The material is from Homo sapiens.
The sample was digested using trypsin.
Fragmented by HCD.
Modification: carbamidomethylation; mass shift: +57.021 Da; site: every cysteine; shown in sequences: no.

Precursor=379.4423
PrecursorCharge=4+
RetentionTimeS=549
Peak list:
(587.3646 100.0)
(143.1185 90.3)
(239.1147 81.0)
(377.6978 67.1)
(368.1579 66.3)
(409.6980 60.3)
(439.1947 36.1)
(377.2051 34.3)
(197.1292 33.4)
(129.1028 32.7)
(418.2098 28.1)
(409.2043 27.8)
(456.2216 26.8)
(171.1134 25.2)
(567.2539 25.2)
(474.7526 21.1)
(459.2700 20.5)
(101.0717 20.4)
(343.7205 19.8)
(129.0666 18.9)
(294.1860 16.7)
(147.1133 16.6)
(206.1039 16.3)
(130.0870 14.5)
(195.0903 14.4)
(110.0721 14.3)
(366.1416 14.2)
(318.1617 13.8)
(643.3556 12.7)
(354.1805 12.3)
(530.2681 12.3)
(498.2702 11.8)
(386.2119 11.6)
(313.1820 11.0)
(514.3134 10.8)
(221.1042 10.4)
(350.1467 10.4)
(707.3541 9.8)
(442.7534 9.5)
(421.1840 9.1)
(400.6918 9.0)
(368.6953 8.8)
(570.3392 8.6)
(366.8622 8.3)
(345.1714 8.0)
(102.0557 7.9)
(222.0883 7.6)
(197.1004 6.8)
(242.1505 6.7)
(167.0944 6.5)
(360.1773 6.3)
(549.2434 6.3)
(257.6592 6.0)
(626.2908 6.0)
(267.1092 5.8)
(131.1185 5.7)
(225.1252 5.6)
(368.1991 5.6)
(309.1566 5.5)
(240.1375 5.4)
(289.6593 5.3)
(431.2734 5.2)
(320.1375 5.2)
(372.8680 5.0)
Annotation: 147.1133 y1, 431.2734 y3, 289.6593 y4(2+), 707.3541 y5, 354.1805 y5(2+), 418.2098 y6(2+), 474.7526 y7(2+), 239.1147 b2, 368.1579 b3, 439.1947 b4, 567.2539 b5, 129.1028 y1-H2O, 130.0870 y1-NH3, 514.3134 y4-CH4SO, 257.6592 y4-CH4SO(2+), 643.3556 y5-CH4SO, 345.1714 y5-H2O(2+), 386.2119 y6-CH4SO(2+), 409.2043 y6-H2O(2+), 409.6980 y6-NH3(2+), 442.7534 y7-CH4SO(2+), 530.2681 y8-NH3(2+), 221.1042 b2-H2O, 350.1467 b3-H2O, 421.1840 b4-H2O, 549.2434 b5-H2O, 101.0717 imm Q, 102.0557 imm E, 110.0721 imm H
Top candidate: THEAQIQEM(ox)RQK
How sure: firm
Modifications: oxidation on M9; Theoretical neutral mass: 1513.7307 Da; Precursor error: +6.2 ppm; Cleavages seen: 9 of 11; Source protein: Myosin-9 (MYH9, P35579); Protein positions: 1182-1193; Taxon: Homo sapiens; Neutral mass: 1513.740 Da